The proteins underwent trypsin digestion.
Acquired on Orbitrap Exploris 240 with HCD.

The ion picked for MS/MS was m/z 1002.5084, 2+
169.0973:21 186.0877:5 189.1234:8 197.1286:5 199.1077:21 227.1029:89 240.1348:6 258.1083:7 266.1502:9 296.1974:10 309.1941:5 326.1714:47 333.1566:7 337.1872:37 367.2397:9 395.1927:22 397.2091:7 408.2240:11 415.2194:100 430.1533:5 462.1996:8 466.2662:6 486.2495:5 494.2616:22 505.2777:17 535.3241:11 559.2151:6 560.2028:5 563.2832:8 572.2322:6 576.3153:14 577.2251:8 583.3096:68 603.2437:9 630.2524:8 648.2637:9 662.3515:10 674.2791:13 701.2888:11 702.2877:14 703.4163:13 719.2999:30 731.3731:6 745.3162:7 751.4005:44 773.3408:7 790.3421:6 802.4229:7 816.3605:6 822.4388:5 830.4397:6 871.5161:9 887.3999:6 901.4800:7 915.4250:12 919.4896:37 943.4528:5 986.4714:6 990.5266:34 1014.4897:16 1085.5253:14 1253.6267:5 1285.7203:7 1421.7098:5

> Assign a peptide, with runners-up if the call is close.
FGQEDAAPVVAPAPAPAPEVA (0.99)

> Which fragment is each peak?
169.0973 [int. AP]; 186.0877 [int. GQ]; 189.1234 [y2]; 197.1286 [int. PV]; 199.1077 [int. PE-CO]; 227.1029 [int. PE]; 240.1348 [int. AAP]; 258.1083 [int. QE]; 266.1502 [int. PAP]; 296.1974 [int. PVV]; 326.1714 [int. PEV]; 333.1566 [b3]; 337.1872 [int. APAP]; 395.1927 [int. PAPE]; 397.2091 [y4-H2O]; 415.2194 [y4]; 462.1996 [b4]; 494.2616 [int. PAPEV]; 505.2777 [int. PAPAPA]; 535.3241 [int. PVVAPA]; 559.2151 [b5-H2O]; 560.2028 [b5-NH3]; 563.2832 [int. PAPAPE]; 577.2251 [b5]; 583.3096 [y6]; 630.2524 [b6-H2O]; 648.2637 [b6]; 701.2888 [b7-H2O]; 719.2999 [b7]; 751.4005 [y8]; 816.3605 [b8]; 822.4388 [y9]; 901.4800 [y10-H2O]; 915.4250 [b9]; 919.4896 [y10]; 990.5266 [y11]; 1014.4897 [b10]; 1085.5253 [b11]; 1253.6267 [b13]; 1285.7203 [y14]; 1421.7098 [b15]

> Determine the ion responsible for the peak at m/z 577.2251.
What appears at m/z 577.2251 is b5, namely the first 5 residues (FGQED), charge 1+.

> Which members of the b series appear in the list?
b3, b4, b5, b6, b7, b8, b9, b10, b11, b13 and b15.

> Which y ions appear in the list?
y2, y4, y6, y8, y9, y10, y11 and y14.